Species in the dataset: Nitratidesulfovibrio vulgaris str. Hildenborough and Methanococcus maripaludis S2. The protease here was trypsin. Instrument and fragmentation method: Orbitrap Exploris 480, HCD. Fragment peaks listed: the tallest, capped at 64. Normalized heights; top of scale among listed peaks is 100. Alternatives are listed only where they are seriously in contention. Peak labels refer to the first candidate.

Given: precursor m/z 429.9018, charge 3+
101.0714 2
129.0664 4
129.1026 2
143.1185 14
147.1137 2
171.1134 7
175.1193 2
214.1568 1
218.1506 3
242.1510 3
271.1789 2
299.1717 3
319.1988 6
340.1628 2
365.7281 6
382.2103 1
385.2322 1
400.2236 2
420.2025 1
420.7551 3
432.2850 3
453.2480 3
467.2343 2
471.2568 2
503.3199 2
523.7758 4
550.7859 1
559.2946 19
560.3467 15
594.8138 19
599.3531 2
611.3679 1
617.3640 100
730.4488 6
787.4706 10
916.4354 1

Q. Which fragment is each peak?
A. {"y(1) +R": 175.1193, "y(3) +MN": 420.2025, "y(7)++": 467.2343, "y(8)++ +I": 523.7758, "y(9)++ +A": 559.2946, "y(10)++ +A": 594.8138, "b(2) +VA": 171.1134, "b(3) +A": 242.1510, "y(7)-NH3": 916.4354, "y(9)-NH3++": 550.7859, "a(2)": 143.1185, "a(3)": 214.1568}

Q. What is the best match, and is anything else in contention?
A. VAAIVREEMNR [confident, 99%]
Another precursor seems to contribute: AGIGGALTAK [z=2] - b(2) 129.0664, y(1) 147.1137, y(2) 218.1506, b(4) 299.1717, y(3) 319.1988, y(4) 432.2850, y(5) 503.3199, y(7) 617.3640, y(8) 730.4488, y(9) 787.4706